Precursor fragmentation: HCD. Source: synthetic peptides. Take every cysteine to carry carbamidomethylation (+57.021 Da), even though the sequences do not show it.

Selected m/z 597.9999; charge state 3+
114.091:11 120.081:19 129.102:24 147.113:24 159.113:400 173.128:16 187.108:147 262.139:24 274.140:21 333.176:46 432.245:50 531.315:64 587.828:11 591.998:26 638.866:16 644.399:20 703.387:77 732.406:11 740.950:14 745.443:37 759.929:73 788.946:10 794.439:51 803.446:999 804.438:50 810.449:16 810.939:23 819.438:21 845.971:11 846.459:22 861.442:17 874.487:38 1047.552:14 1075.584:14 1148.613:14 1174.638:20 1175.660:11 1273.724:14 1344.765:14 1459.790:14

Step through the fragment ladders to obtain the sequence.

The precursor sits at m/z 597.9999 with charge 3+, so the neutral mass is 1790.978 Da.

y ladder (C-terminus first), start = water + proton (19.018):
y1 147.113: +128.095 = K
y2 262.139: +115.026 = D
y3 333.176: +71.037 = A
y4 432.245: +99.069 = V
y5 531.315: +99.070 = V
y6 644.399: +113.084 = L/I
y7 745.443: +101.044 = T
y8 874.487: +129.044 = E
From the final y ion to the full peptide (MH+): 917.50 = a gap of unknown composition

b series, N-terminal end first, starting from the mass of a proton (1.007):
b2 187.108: +186.101 = maybe S + V; order not shown
b3 274.140: +87.032 = S
b(n) 819.438: +545.298 = a gap of unknown composition
b(n) 1047.552: +228.114 = maybe D + L/I, or E + V; order not shown

The complement of y 874.487 lies 99.07 from b 819.438: V

Partial sequence: (186.101 Da)S(545.298 Da)VETLVVADK. Each L may be isoleucine.

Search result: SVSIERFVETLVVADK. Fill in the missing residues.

186.101: SV, 186.100 by calculation
545.298: IERF, 545.296 by calculation
Its calculated mass is 1790.978 Da, and the precursor gives 1790.978.

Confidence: confident, 99%
Peak assignments: y1 at 147.113 | y2 at 262.139 | y3 at 333.176 | y4 at 432.245 | y5 at 531.315 | y6 at 644.399 | y7 at 745.443 | y8 at 874.487 | y11^2+ at 638.866 | y12^2+ at 703.387 | y13^2+ at 759.929 | y14^2+ at 803.446 | b2 at 187.108 | b3 at 274.140 | b7 at 819.438 | b9 at 1047.552 | y1-18 at 129.102 | y14-18^2+ at 794.439 | a2 at 159.113 | precursor-18^3+ at 591.998 | imm F at 120.081